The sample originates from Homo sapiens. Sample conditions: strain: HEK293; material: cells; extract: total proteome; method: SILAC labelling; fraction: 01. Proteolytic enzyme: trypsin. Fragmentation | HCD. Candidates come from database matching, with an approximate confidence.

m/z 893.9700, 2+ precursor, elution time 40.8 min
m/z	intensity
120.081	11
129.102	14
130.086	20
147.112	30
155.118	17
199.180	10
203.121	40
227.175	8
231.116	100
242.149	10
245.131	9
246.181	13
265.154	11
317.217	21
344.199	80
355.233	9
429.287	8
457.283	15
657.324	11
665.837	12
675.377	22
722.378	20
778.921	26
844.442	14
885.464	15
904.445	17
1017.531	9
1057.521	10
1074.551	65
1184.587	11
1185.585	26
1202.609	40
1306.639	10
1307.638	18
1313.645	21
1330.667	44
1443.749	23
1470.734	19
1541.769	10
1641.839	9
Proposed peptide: VMLLQQGLNDRSDAVK
Conf.: 90%
Next best: none
Formula: C75H131N23O25S | Explained intensity: 91% | Cleavages seen: 12 of 15 | Protein: Condensin complex subunit 3 (NCAPG, Q9BPX3) | Position in protein: 247-262 | Precursor neutral mass: 1785.925 Da | Order not fixed by the main ion series: N9-D10, R11-D13
Explained peaks:
120.081	11	none
129.102	14	y1-H2O
130.086	20	y1-NH3
147.112	30	y1
155.118	17	none
199.180	10	LL-CO internal
203.121	40	a2
227.175	8	LL internal
231.116	100	b2
242.149	10	LQ internal
245.131	9	ML internal
246.181	13	y2
265.154	11	none
317.217	21	y3
344.199	80	b3
355.233	9	LLQ internal
429.287	8	a4
457.283	15	b4
657.324	11	y12-NH3++
665.837	12	y12++
675.377	22	y6
722.378	20	y13++
778.921	26	y14++
844.442	14	y15++
885.464	15	p-NH3++
904.445	17	y8
1017.531	9	y9
1057.521	10	y10-NH3
1074.551	65	y10
1184.587	11	y11-H2O
1185.585	26	y11-NH3
1202.609	40	y11
1306.639	10	none
1307.638	18	none
1313.645	21	y12-NH3
1330.667	44	y12
1443.749	23	y13
1470.734	19	b13
1541.769	10	b14
1641.839	9	none